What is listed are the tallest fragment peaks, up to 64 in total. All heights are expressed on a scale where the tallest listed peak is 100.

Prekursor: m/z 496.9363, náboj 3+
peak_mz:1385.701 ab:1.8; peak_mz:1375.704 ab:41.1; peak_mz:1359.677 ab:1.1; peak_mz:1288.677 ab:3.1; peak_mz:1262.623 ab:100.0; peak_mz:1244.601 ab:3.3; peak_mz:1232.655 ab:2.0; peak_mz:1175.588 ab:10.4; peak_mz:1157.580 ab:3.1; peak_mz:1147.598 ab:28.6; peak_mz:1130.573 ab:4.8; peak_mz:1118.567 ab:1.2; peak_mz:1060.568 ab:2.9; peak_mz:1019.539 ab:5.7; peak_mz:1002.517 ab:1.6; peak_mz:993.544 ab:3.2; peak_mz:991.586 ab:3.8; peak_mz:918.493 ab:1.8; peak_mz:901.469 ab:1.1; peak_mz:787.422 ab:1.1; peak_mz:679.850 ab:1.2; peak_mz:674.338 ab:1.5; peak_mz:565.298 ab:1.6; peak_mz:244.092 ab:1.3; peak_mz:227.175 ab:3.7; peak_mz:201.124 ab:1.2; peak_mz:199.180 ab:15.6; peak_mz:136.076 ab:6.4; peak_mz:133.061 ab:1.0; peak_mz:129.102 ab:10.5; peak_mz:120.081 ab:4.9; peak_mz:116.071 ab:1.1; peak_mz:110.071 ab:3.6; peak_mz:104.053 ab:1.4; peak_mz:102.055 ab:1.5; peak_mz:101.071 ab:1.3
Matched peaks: 918.493 is y7, 1019.539 is y8 +T, 1147.598 is y9 +Q, 1262.623 is y10 +D, 1375.704 is y11 +L, 227.175 is b2 +LL, 674.338 is y5-NH3, 787.422 is y6-NH3, 901.469 is y7-NH3, 1002.517 is y8-NH3, 1130.573 is y9-NH3, 565.298 is y9-H2O(2+), 679.850 is y11-NH3(2+), 199.180 is a2, 244.092 is int(DQ), 101.071 is immonium Q
Top candidate: LLDQTNLC(+57.02)RLRS
How sure: 90%
Modifications: carbamidomethylation on C8
Molecular formula: C61H109N21O20S
Precursor error: -0.5 ppm
Explained intensity: 76%
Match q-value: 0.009
Protein: Gastric inhibitory polypeptide (GIP, P09681)
Protein's organism: Homo sapiens
Precursor neutral mass: 1487.787 Da

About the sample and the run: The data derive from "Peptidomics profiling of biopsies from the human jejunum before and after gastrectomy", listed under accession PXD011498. Sample from Homo sapiens. The sample: material: jejunum biopsy tissue; extract: peptides, guanidine HCl homogenate, acetonitrile precipitation, HLB solid phase extraction, reduced and alkylated. The samples were not digested with a protease. Instrument: Q Exactive.